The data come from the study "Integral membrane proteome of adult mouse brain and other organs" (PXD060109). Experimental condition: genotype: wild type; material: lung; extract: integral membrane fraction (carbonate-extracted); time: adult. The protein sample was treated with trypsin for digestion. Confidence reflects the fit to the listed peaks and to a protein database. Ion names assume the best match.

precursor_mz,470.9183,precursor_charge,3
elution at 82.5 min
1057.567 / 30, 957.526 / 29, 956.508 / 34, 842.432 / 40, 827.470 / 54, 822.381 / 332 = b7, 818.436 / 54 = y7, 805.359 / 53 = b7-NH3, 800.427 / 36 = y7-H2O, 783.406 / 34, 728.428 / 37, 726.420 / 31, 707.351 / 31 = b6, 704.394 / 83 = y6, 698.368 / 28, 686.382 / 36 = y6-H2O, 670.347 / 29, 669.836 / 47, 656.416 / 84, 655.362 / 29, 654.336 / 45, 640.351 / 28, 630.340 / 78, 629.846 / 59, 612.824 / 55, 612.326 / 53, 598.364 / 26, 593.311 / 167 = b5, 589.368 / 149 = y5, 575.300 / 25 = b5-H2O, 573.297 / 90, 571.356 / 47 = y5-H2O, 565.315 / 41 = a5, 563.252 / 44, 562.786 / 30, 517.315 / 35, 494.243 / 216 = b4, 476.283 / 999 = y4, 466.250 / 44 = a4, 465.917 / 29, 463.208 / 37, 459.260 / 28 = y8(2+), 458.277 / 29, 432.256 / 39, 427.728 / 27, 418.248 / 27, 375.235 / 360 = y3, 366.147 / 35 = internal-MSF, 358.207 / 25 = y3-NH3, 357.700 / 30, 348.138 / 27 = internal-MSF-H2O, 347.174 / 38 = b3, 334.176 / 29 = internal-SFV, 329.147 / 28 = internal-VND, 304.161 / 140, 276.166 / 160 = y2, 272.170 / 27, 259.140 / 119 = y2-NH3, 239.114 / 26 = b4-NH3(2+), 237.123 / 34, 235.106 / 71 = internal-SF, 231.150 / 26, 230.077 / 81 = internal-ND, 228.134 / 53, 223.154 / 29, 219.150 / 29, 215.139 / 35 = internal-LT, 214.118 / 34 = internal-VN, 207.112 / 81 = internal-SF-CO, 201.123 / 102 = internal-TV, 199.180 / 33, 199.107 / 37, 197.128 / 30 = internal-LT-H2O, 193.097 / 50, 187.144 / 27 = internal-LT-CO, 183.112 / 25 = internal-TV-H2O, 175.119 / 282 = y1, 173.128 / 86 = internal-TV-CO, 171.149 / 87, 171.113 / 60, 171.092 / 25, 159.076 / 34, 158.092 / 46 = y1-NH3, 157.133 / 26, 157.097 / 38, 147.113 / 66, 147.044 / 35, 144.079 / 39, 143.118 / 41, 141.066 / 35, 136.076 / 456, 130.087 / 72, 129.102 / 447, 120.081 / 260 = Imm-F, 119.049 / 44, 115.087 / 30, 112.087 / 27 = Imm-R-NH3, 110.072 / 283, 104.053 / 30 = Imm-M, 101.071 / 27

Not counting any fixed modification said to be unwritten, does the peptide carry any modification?
Modifications to report: none.

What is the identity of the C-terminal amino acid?
R, arginine.

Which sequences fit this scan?
KMSFVNDLTVTR, secure

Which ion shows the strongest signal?
The m/z 476.283 peak is y4, meaning the last 4 residues (TVTR), charge 1+.

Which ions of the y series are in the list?
y1, y2, y3, y4, y5, y6, y7 and y8.

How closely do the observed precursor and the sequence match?
Compared with the calculated m/z (470.9185), the error amounts to -0.4 ppm.

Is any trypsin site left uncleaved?
Yes, 1; the enzyme did not cut after K1.